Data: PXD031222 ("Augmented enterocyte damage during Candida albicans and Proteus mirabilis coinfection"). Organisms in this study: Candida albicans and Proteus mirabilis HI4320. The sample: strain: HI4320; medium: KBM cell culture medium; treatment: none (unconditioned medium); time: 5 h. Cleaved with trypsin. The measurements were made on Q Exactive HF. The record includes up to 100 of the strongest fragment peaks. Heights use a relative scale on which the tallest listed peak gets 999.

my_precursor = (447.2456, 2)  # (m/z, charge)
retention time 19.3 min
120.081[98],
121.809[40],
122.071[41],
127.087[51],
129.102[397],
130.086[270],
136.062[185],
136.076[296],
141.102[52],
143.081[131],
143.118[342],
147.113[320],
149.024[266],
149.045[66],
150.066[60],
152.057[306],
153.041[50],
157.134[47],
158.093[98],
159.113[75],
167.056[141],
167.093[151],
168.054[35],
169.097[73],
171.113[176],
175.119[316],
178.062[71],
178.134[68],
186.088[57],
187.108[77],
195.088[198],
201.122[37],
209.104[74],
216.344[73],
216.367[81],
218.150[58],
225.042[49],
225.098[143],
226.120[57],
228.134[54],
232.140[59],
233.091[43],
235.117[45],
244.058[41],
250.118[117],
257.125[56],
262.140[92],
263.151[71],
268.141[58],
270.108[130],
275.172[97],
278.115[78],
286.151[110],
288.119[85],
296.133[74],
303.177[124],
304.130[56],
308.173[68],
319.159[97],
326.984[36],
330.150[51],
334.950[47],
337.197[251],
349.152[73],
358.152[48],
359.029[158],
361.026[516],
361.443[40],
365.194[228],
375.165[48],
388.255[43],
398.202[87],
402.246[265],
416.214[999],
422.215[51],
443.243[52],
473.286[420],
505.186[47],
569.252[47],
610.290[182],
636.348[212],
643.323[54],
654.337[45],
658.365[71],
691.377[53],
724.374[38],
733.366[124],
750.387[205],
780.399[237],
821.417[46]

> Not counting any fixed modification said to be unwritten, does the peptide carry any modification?
No.

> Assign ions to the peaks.
147.113: y1 +K
262.140: y2 +D
319.159: y3 +G
416.214: y4 +P
610.290: y6 +GH
780.399: y8 +GI
171.113: b2 +IG
129.102: y1-H2O
130.086: y1-NH3
398.202: y4-H2O
143.118: a2
228.134: internal GIG
270.108: internal PGD
308.173: internal IGH
365.194: internal GIGH

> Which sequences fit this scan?
IGIGHPGDK
ID confidence: near certain

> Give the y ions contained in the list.
y1, y2, y3, y4, y6 and y8.